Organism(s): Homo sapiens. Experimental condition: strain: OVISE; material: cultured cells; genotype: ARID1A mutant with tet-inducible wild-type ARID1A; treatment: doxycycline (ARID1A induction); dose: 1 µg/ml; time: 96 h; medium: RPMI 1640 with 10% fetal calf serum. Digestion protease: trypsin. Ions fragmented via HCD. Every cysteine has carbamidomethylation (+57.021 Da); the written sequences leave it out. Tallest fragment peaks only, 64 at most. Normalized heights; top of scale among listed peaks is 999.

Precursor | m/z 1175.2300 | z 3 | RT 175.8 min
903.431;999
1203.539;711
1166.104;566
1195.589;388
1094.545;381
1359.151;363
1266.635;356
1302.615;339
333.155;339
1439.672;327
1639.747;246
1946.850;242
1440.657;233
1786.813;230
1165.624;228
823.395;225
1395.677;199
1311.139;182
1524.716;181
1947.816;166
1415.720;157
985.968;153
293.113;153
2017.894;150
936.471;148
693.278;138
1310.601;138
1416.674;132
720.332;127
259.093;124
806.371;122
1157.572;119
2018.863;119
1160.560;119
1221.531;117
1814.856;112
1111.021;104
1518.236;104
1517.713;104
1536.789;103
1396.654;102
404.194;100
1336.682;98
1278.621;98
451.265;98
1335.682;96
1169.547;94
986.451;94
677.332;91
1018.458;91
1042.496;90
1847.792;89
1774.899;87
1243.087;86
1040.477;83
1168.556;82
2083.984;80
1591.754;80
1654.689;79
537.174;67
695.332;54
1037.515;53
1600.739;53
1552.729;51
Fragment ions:
* 677.33 = y(5)
* 1018.46 = y(8)
* 1203.54 = y(10)
* 1302.62 = y(11)
* 1439.67 = y(12)
* 720.33 = y(12)²⁺
* 1552.73 = y(13)
* 1168.56 = y(20)²⁺
* 1415.72 = y(24)²⁺
* 1517.71 = y(26)²⁺
* 693.28 = b(7)
* 806.37 = b(8)
* 903.43 = b(9)
* 1040.48 = b(10)
* 985.97 = b(18)²⁺
* 2083.98 = b(19)
* 1042.50 = b(19)²⁺
* 1111.02 = b(20)²⁺
* 1160.56 = b(21)²⁺
* 1310.60 = b(24)²⁺
* 1359.15 = b(25)²⁺
* 1169.55 = b(11)-H2O
* 333.16 = internal-QGF
Assignment: DASSQGFLPHFQHFATQAIHVGQDPEQWTSR via the M+1 peak - high
Molecular formula: C157H224N46O48; Calculated mass: 3521.6501 Da; Matched intensity: 43%; Backbone bonds with an ion: 14 of 30; Source protein: Cystathionine gamma-lyase (CTH, P32929); Protein positions: 5-35; Taxon: Homo sapiens